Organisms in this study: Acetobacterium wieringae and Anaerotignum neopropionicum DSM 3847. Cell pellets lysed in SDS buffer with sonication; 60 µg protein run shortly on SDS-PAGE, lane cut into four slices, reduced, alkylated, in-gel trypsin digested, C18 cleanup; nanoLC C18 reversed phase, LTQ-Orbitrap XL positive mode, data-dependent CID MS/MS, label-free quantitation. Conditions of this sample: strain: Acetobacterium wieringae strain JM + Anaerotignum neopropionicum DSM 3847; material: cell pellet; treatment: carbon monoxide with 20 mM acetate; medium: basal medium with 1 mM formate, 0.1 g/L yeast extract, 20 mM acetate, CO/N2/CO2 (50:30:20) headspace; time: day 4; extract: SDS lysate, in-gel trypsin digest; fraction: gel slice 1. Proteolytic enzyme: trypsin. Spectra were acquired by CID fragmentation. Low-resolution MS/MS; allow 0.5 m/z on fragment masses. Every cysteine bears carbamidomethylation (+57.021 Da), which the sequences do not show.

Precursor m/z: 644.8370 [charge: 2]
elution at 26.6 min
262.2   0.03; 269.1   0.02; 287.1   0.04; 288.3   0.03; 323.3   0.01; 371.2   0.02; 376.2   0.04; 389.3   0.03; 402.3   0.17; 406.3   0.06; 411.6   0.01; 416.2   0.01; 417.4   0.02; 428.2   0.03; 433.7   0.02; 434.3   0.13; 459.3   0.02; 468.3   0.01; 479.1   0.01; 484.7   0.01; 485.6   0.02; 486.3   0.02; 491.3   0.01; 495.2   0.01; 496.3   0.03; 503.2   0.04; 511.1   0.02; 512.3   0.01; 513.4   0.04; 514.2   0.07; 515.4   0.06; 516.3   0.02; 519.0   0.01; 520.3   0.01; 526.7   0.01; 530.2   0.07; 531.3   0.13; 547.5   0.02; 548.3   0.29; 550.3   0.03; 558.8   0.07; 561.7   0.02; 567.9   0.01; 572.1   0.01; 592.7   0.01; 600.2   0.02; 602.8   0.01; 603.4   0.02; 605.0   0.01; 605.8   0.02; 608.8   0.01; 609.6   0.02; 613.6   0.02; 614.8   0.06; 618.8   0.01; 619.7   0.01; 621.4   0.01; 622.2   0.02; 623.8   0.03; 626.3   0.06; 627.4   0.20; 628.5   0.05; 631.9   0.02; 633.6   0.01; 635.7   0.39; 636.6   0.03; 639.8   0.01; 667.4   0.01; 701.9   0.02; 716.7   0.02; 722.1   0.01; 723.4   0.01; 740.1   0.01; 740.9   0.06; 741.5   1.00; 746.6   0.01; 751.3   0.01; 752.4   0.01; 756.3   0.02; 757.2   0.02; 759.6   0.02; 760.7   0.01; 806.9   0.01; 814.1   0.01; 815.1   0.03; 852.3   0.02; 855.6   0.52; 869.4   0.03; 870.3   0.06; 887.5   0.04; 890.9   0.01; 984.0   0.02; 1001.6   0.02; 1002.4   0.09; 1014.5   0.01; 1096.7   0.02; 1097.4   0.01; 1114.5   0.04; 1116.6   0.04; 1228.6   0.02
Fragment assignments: 288.3 [y2], 402.3 [y3], 515.4 [y4], 741.5 [y6], 371.2 [y6++], 855.6 [y7], 1002.4 [y8], 1116.6 [y9], 609.6 [y10++], 287.1 [b3], 434.3 [b4], 548.3 [b5], 887.5 [b8], 1114.5 [b10], 626.3 [y5-H2O], 417.4 [b4-NH3], 531.3 [b5-NH3], 869.4 [b8-H2O], 406.3 [a4], 627.4 [y5-NH3 or b6-H2O], 635.7 [precursor-H2O++], 516.3 [y4 13C]
Proposed peptide: ATNFNPEINIR
Certainty: 0.99
Formula: C56H89N17O18 | Calculated monoisotopic mass: 1287.6571 Da | Precursor mass error: +1.8 ppm | Intensity explained: 66% | Bond coverage: 9 of 10 | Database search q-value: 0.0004 | Neutral mass: 1287.659 Da